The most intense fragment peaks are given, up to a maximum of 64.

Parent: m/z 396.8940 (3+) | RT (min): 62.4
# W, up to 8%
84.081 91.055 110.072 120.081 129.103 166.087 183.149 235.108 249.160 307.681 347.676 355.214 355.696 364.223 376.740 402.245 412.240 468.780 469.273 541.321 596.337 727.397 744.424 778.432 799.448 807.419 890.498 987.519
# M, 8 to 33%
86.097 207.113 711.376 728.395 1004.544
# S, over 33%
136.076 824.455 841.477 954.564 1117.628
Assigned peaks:
402.25: y3
744.42: y5
841.48: y6
954.56: y7
1117.63: y8
235.11: b2
541.32: y4-17
727.40: y5-17
824.46: y6-17
469.27: y7-17^2+
207.11: a2
596.34: int(PWRR)
86.10: imm. L/I
136.08: imm. Y
Proposed peptide: AYLPWRRNL, probability 99%
Elemental formula: C56H85N17O12 | Theoretical neutral mass: 1187.6564 Da | Intensity explained: 73% | Bond coverage: 5 of 8 | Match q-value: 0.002 | Species: Homo sapiens | Order taken from the database: W5-R6, R7-L9

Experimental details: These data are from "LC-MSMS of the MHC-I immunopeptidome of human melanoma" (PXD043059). The sample was sourced from Homo sapiens. Sample conditions: extract: MHC class I immunoprecipitated peptides. The peptides under study were measured in the absence of a protease digestion step. The mass spectrometer was orbitrap.